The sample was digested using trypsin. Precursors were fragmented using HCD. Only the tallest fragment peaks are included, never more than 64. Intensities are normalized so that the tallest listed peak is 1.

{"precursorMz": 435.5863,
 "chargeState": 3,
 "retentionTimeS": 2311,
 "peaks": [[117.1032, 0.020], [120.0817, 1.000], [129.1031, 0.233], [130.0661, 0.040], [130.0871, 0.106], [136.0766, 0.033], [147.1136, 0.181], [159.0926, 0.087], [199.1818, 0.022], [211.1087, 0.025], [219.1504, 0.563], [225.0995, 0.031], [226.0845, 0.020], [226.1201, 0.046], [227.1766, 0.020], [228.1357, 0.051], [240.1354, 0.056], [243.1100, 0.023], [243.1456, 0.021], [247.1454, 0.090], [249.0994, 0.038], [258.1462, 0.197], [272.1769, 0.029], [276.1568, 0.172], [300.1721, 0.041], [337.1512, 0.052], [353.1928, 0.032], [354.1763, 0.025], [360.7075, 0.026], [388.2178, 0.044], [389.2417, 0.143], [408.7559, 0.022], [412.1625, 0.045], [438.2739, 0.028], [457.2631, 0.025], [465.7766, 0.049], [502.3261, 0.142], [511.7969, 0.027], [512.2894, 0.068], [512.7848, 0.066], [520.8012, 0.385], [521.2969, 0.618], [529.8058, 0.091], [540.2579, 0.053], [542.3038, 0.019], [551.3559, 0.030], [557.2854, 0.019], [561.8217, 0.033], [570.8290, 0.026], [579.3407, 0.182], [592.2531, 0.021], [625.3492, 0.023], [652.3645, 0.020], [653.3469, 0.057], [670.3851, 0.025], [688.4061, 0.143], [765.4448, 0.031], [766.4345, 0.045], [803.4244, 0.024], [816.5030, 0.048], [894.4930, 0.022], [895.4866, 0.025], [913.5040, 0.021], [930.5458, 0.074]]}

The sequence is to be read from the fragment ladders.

Precursor m/z = 435.5863, charge = 3+, neutral mass = 1303.737 Da.

y series, read from the C-terminus, beginning at water plus a proton (19.018):
y1 147.1136: +128.0958 = K
y2 276.1568: +129.0432 = E
y3 389.2417: +113.0849 = L/I
y4 502.3261: +113.0844 = L/I
y5 688.4061: +186.0800 = W
y6 816.5030: +128.0969 = K
y7 930.5458: +114.0428 = N
Between the last y ion and the whole peptide (MH+): 374.20 = a stretch that the mass alone does not identify

b ladder, read from the N-terminal end, beginning with a proton (1.007):
b2 247.1454: +246.1381 = a gap (could be F + V, in either order)
b(n) 803.4244: +556.2790 = a stretch that the mass alone does not identify

Given the precursor mass, the b ion at 247.1454 and the y ion at 930.5458 break bonds that are 128.06 apart: Q

Reading, N- to C-terminus: [246.1381]QNKWLLEK (unresolved stretches are given as masses). L = Leu or Ile.

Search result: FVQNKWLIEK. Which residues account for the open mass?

246.1381 Da is FV, whose residues add up to 246.137.
The whole peptide comes to 1303.729 Da, against 1303.737 measured.

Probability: 0.99
Peak assignments:
ion	m/z
immonium F	120.08
y1-H2O	129.10
y1-NH3	130.09
y1	147.11
immonium W	159.09
int. LI-CO	199.18
a2	219.15
int. LI	227.18
int. VQ	228.14
int. QN	243.11
int. NK	243.15
b2	247.15
y2-H2O	258.15
y2	276.16
b5-H2O²⁺	300.17
y3	389.24
y6²⁺	408.76
y7-NH3²⁺	457.26
y7²⁺	465.78
y4	502.33
y8-H2O²⁺	520.80
y8-NH3²⁺	521.30
y8²⁺	529.81
int. WLIE	542.30
int. QNKW	557.29
y9-NH3²⁺	570.83
y9²⁺	579.34
y5	688.41
b6	803.42
y6	816.50
y7	930.55